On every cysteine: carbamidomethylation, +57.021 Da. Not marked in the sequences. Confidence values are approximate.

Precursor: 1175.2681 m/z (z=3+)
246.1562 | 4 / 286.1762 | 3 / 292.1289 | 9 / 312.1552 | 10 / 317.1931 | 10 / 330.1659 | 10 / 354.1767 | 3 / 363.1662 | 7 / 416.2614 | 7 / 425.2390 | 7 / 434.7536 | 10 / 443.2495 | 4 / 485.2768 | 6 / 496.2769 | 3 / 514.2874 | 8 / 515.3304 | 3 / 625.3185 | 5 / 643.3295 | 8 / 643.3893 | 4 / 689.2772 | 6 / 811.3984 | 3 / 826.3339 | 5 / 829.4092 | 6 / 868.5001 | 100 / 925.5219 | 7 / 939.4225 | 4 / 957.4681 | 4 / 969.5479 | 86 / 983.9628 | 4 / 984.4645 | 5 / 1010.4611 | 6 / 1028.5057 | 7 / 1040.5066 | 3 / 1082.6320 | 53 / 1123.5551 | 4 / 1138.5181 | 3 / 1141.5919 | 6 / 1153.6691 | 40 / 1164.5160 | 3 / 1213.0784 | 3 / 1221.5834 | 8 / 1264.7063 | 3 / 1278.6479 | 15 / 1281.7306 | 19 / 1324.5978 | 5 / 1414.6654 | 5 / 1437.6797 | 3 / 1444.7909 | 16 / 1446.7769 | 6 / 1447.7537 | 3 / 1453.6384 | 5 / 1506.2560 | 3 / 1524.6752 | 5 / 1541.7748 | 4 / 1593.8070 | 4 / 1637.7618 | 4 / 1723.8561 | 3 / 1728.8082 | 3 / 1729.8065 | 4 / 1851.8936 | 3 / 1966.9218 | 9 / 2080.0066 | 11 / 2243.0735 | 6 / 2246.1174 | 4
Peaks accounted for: y2 = 246.16; y3 = 317.19; y4 = 416.26; y5 = 515.33; y6 = 643.39; y8 = 868.50; y8²⁺ = 434.75; y9 = 969.55; y9²⁺ = 485.28; y10 = 1082.63; y11 = 1153.67; y12 = 1281.73; y13 = 1444.79; b3 = 330.17; b4 = 443.25; b5 = 514.29; b6 = 643.33; b7 = 829.41; b8 = 957.47; b9 = 1028.51; b10 = 1141.59; b11 = 1278.65; b14 = 1593.81; b16 = 1851.89; b17 = 1966.92; b17²⁺ = 983.96; b18 = 2080.01; b18²⁺ = 1040.51; b19 = 2243.07; b21²⁺ = 1221.58; y12-NH3 = 1264.71; b3-H2O = 312.16; b4-H2O = 425.24; b5-H2O = 496.28; b6-H2O = 625.32; b7-H2O = 811.40; b21-NH3²⁺ = 1213.08; int(TLA) = 286.18; int(YQ) = 292.13; int(PQQ) = 354.18; int(YQA) = 363.17; int(PAFEED) = 689.28; b17²⁺ isotope = 984.46
Candidate: DLTLAEWQALHPAFEEDIYQAITPQQVVAAR (0.99)
PTMs: none | Chemical formula: C160H243N41O49 | Calculated monoisotopic mass: 3522.7783 Da | Mass error: +1.2 ppm | Explained intensity: 86% | Cleavages seen: 23 of 30 | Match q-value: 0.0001 | Protein: Argininosuccinate lyase (argH, P73257) | Species: Synechocystis sp. | Measured neutral mass: 3522.782 Da | Order taken from the database: D1-T3, P12-F14, P24-Q25, A30-R31

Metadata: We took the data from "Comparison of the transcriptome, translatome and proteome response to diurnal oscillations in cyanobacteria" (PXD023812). The sample is from Synechocystis sp. PCC 6803 substr. GT-I. Recorded for this sample: strain: PCC 6803 substrain GT-I; material: cells; medium: BG-11; setting: turbidostat photobioreactor, artificial day-night light regime, 7% CO2. Digestion was done with trypsin. MS2 spectra: HCD, acquired on Q Exactive HF.